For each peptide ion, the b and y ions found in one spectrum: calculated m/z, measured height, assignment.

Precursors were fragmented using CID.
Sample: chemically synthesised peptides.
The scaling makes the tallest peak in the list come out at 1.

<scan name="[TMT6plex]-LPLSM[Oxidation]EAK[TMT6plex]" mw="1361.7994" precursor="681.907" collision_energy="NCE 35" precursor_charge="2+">
<MZ>343.25 376.28 440.31 447.31 510.78 553.39 576.36 640.42 723.39 787.46 810.42 916.50 923.51 987.54 1020.56</MZ>
<I>0.929 0.121 0.020 0.283 0.374 0.101 0.081 0.121 0.061 0.020 0.101 0.101 0.051 0.040 1.000</I>
<annotation>"b1+" "y1+" "b2+" "y2+" "y7++" "b3+" "y3+" "b4+" "y4+" "b5+" "y5+" "b6+" "y6+" "b7+" "y7+"</annotation>
</scan>

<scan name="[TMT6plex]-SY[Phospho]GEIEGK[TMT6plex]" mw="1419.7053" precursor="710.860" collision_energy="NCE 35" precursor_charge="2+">
<MZ>317.20 376.28 433.30 552.76 560.23 562.34 617.25 675.42 746.30 804.47 859.38 861.49 988.42 1045.44 1104.52</MZ>
<I>0.080 0.150 1.000 0.010 0.060 0.390 0.120 0.470 0.500 0.070 0.300 0.190 0.780 0.110 0.090</I>
<annotation>"b1+" "y1+" "y2+" "y7++" "b2+" "y3+" "b3+" "y4+" "b4+" "y5+" "b5+" "y6+" "b6+" "b7+" "y7+"</annotation>
</scan>

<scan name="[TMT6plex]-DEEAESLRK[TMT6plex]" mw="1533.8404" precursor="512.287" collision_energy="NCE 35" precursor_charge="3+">
<MZ>188.64 266.69 323.23 345.20 366.75 376.28 431.27 466.79 474.24 531.31 532.38 580.29 595.83 603.28 645.46 674.32 732.49 803.36 890.39 1003.48</MZ>
<I>0.020 0.010 0.050 0.120 1.000 0.310 0.030 0.480 0.160 0.190 0.040 0.140 0.200 0.400 0.040 0.210 0.010 0.360 0.070 0.020</I>
<annotation>"y1++" "y2++" "y3++" "b1+" "y4++" "y1+" "y5++" "y6++" "b2+" "y7++" "y2+" "b8++" "y8++" "b3+" "y3+" "b4+" "y4+" "b5+" "b6+" "b7+"</annotation>
</scan>

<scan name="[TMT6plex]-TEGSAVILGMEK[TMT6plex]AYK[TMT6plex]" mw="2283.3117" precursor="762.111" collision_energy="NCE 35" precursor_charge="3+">
<MZ>331.22 376.28 460.26 484.32 517.28 539.34 548.84 604.31 610.38 614.36 642.87 675.35 699.41 755.96 774.42 805.49 837.98 841.01 873.50 884.53 887.50 913.04 955.03 967.63 977.56 1000.59 1057.61 1096.68 1188.65 1227.72 1284.74 1317.69 1397.82 1510.91 1609.98 1954.11</MZ>
<I>0.170 0.500 0.350 0.740 0.100 0.530 0.200 0.260 0.510 0.240 0.800 1.000 0.600 0.100 0.770 0.290 0.940 0.250 0.770 0.060 0.680 0.820 0.630 0.250 0.480 0.940 0.270 0.140 0.090 0.100 0.430 0.150 0.160 0.080 0.010 0.020</I>
<annotation>"b1+" "y1+" "b2+" "y4++" "b3+" "y2+" "y5++" "b4+" "y3+" "y6++" "y7++" "b5+" "y8++" "y9++" "b6+" "y10++" "b12++" "y11++" "b13++" "y12++" "b7+" "y13++" "b14++" "y4+" "y14++" "b8+" "b9+" "y5+" "b10+" "y6+" "y7+" "b11+" "y8+" "y9+" "y10+" "y14+"</annotation>
</scan>

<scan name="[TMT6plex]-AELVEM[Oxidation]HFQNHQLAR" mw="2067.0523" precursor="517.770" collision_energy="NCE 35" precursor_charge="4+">
<MZ>175.12 246.16 312.68 359.24 384.20 430.25 433.73 476.23 487.30 507.27 509.25 528.27 543.33 546.94 570.61 575.80 601.81 608.31 624.36 631.99 642.40 649.31 665.84 713.84 722.86 738.40 771.45 791.39 918.48</MZ>
<I>0.111 0.056 0.111 0.500 0.167 0.389 0.778 0.222 0.722 0.500 0.944 0.222 1.000 0.111 0.611 0.667 0.111 0.111 0.111 0.056 0.611 0.333 0.111 0.444 0.333 0.056 0.500 0.167 0.056</I>
<annotation>"y1+" "y2+" "y5++" "y3+" "y9+++" "b2+" "y7++" "y11+++" "y4+" "y8++" "y12+++" "b7++" "b3+" "y13+++" "b12+++" "y9++" "b8++" "b13+++" "y5+" "b14+++" "b4+" "y10++" "b9++" "y11++" "b10++" "y6+" "b5+" "b11++" "b6+"</annotation>
</scan>

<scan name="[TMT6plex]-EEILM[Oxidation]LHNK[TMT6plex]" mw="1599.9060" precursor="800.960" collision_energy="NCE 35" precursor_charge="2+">
<MZ>359.21 376.28 488.26 490.32 557.34 601.34 621.86 627.38 714.42 740.46 861.46 887.50 974.54 1000.58 1111.60 1113.67 1225.64 1242.71</MZ>
<I>0.375 0.500 0.750 0.750 0.125 0.750 0.125 1.000 0.875 0.500 0.500 0.250 0.500 0.250 0.375 0.250 0.250 0.250</I>
<annotation>"b1+" "y1+" "b2+" "y2+" "y7++" "b3+" "y8++" "y3+" "b4+" "y4+" "b5+" "y5+" "b6+" "y6+" "b7+" "y7+" "b8+" "y8+"</annotation>
</scan>

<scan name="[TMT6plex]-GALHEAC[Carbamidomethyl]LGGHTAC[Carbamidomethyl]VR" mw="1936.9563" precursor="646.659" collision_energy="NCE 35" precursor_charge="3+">
<MZ>274.19 287.19 303.66 304.69 358.23 369.21 372.18 400.70 404.73 429.21 434.22 471.31 484.74 485.75 505.26 541.29 565.76 569.80 598.31 601.28 606.30 608.37 665.80 666.84 717.36 734.33 737.41 743.36 752.88 790.87 800.38 808.45 826.39 832.90 857.40 882.43 968.48 970.49 1081.57 1130.52 1138.59 1195.61 1201.56 1330.60</MZ>
<I>0.030 0.020 0.010 0.200 0.110 0.710 0.070 0.030 0.540 0.090 0.100 0.610 0.530 0.390 0.250 0.210 0.090 0.280 0.150 0.330 0.500 0.320 0.160 0.170 0.150 0.070 0.240 0.230 0.070 0.060 0.300 0.190 0.030 0.070 1.000 0.330 0.060 0.250 0.060 0.160 0.060 0.060 0.070 0.020</I>
<annotation>"y2+" "b1+" "y5++" "b4++" "b2+" "b5++" "y6++" "y7++" "b6++" "y8++" "y3+" "b3+" "b7++" "y9++" "y4+" "b8++" "y10++" "b9++" "b10++" "y11++" "y5+" "b4+" "y12++" "b11++" "b12++" "y13++" "b5+" "y6+" "b13++" "y14++" "y7+" "b6+" "y15++" "b14++" "y8+" "b15++" "b7+" "y9+" "b8+" "y10+" "b9+" "b10+" "y11+" "y12+"</annotation>
</scan>

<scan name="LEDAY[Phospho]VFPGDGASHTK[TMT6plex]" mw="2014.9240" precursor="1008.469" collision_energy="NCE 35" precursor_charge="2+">
<MZ>358.16 376.28 429.20 477.32 501.26 549.79 614.38 623.32 672.23 672.86 701.41 770.31 771.30 772.45 794.37 820.84 829.47 887.41 918.36 944.50 951.93 1001.52 1015.42 1098.57 1187.47 1244.49 1245.64 1315.52 1344.71 1402.56 1539.62 1640.66 1658.78</MZ>
<I>0.020 0.110 0.010 0.030 0.010 0.040 0.070 0.040 0.080 0.050 0.070 0.020 0.120 0.090 0.070 0.050 0.390 0.110 0.210 1.000 0.140 0.040 0.010 0.680 0.110 0.020 0.250 0.020 0.060 0.010 0.010 0.030 0.010</I>
<annotation>"b3+" "y1+" "b4+" "y2+" "y8++" "y9++" "y3+" "y10++" "b5+" "y11++" "y4+" "b14++" "b6+" "y5+" "y12++" "b15++" "y6+" "y14++" "b7+" "y7+" "y15++" "y8+" "b8+" "y9+" "b10+" "b11+" "y10+" "b12+" "y11+" "b13+" "b14+" "b15+" "y13+"</annotation>
</scan>

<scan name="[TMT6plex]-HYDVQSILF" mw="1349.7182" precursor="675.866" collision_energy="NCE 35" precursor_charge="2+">
<MZ>279.17 436.73 479.29 480.24 530.29 536.78 593.33 607.34 645.32 744.39 872.45 959.48 1072.56</MZ>
<I>0.154 0.292 0.015 0.461 0.031 0.523 1.000 0.031 0.092 0.077 0.108 0.062 0.292</I>
<annotation>"y2+" "b5++" "y4+" "b6++" "b2+" "b7++" "b8++" "y5+" "b3+" "b4+" "b5+" "b6+" "b7+"</annotation>
</scan>

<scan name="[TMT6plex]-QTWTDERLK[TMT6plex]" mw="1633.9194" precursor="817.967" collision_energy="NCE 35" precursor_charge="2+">
<MZ>358.23 376.28 387.76 459.28 489.36 573.79 630.33 639.36 645.46 746.40 774.50 861.43 889.53 990.58 1146.57 1176.66 1259.66 1277.71</MZ>
<I>0.070 0.060 0.030 0.050 0.040 0.040 0.030 0.060 0.180 0.030 1.000 0.770 0.030 0.110 0.030 0.040 0.020 0.130</I>
<annotation>"b1+" "y1+" "y4++" "b2+" "y2+" "b7++" "b8++" "y8++" "y3+" "b4+" "y4+" "b5+" "y5+" "y6+" "b7+" "y7+" "b8+" "y8+"</annotation>
</scan>

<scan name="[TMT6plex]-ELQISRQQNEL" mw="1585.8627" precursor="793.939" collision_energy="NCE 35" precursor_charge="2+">
<MZ>359.21 394.21 472.30 478.79 494.26 542.82 558.29 600.36 606.85 631.30 663.87 713.44 728.39 787.41 800.47 874.44 956.57 987.52 1084.63 1115.58 1212.69 1228.66</MZ>
<I>0.122 0.024 0.073 0.110 0.012 0.037 0.024 0.195 0.073 0.134 0.524 0.159 1.000 0.049 0.049 0.122 0.049 0.085 0.012 0.098 0.024 0.098</I>
<annotation>"b1+" "y6++" "b2+" "b6++" "y8++" "b7++" "y9++" "b3+" "b8++" "y5+" "b9++" "b4+" "b10++" "y6+" "b5+" "y7+" "b6+" "y8+" "b7+" "y9+" "b8+" "y10+"</annotation>
</scan>

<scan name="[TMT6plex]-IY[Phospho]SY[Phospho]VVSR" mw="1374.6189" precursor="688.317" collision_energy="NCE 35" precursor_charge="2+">
<MZ>230.65 262.15 343.25 361.22 395.68 460.29 517.19 586.28 673.32 703.32 790.35 916.35 1015.41 1033.38 1114.48 1201.51</MZ>
<I>0.440 0.440 0.550 0.350 0.030 0.160 0.060 0.330 0.310 0.040 0.260 0.170 0.780 0.640 1.000 0.210</I>
<annotation>"y4++" "y2+" "b1+" "y3+" "y6++" "y4+" "y7++" "b2+" "b3+" "y5+" "y6+" "b4+" "b5+" "y7+" "b6+" "b7+"</annotation>
</scan>